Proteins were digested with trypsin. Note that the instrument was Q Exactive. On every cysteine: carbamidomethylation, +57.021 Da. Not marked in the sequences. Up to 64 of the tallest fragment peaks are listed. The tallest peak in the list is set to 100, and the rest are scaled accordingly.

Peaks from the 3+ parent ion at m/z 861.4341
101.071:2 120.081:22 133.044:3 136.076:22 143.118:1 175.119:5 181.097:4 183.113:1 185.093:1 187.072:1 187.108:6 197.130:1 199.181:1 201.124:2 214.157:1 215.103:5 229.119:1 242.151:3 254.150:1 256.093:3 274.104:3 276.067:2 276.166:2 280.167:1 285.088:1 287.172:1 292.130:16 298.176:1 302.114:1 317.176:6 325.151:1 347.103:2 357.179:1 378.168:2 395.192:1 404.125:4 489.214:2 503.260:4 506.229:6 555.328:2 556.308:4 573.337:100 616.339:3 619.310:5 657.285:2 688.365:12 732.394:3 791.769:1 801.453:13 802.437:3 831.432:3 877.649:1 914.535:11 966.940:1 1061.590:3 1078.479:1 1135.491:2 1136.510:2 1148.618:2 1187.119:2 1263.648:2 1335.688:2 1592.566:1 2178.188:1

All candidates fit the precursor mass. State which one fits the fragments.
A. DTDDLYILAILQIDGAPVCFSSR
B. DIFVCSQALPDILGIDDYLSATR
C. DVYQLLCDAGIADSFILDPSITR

Best fit: C
b and y ions matched to peaks: 1 for A, 4 for B and 17 for C.

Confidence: high
Fragment ions:
imm. Q	101.071
imm. F	120.081
imm. C(cam)	133.044
imm. Y	136.076
y1	175.119
internal-SI-H2O	183.113
internal-PS	185.093
internal-DA	187.072
a2	187.108
internal-SI	201.124
internal-QL-CO	214.157
b2	215.103
internal-LD	229.119
internal-QL	242.151
internal-ADS-H2O	256.093
internal-ADS	274.104
internal-CD	276.067
y2	276.166
internal-PSI-H2O	280.167
y5²⁺	287.172
internal-YQ	292.130
internal-PSI	298.176
internal-CDA	347.103
internal-DAGI	357.179
b3	378.168
internal-CDAG	404.125
b4	506.229
y5-H2O	555.328
y5-NH3	556.308
y5	573.337
b5	619.310
y6	688.365
b6	732.394
y7	801.453
y8	914.535
y9	1061.590
b9	1078.479
b10	1135.491
y10	1148.618
y11	1263.648